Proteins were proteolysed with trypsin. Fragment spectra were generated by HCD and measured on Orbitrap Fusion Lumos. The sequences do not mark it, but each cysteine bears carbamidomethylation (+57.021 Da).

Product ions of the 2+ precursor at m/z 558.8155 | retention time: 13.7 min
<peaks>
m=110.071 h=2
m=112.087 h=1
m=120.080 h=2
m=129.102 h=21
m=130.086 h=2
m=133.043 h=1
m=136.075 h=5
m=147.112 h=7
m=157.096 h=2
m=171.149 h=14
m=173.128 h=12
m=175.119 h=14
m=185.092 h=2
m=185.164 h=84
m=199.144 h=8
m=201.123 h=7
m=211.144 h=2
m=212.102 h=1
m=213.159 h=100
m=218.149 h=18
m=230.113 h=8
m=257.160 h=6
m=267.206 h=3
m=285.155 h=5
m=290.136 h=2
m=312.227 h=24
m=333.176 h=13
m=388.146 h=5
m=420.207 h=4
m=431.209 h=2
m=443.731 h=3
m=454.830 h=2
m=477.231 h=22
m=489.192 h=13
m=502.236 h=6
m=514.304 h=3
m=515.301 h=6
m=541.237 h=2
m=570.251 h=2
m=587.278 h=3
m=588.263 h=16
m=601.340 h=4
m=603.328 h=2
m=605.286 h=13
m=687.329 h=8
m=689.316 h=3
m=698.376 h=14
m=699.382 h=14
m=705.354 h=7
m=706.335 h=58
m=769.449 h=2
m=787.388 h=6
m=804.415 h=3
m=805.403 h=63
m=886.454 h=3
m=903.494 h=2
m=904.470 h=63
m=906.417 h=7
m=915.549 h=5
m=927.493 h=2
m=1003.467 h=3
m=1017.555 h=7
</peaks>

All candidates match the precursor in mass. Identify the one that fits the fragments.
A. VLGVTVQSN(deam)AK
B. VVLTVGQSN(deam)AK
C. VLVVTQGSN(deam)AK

Pick C, VLVVTQGSN(deam)AK.

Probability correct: 99%
Ion assignments:
129.102 y(1)-H2O
130.086 y(1)-NH3
147.112 y(1)
171.149 int. VV-CO
185.164 a(2)
199.144 int. VV
201.123 y(2)-NH3
213.159 b(2)
218.149 y(2)
230.113 y(5)-H2O++
312.227 b(3)
333.176 y(3)
388.146 int. QGSN(deam)
420.207 y(4)
443.731 y(9)-H2O++
477.231 y(5)
587.278 y(6)-H2O
588.263 y(6)-NH3
605.286 y(6)
706.335 y(7)
787.388 y(8)-H2O
805.403 y(8)
886.454 y(9)-H2O
904.470 y(9)
1017.555 y(10)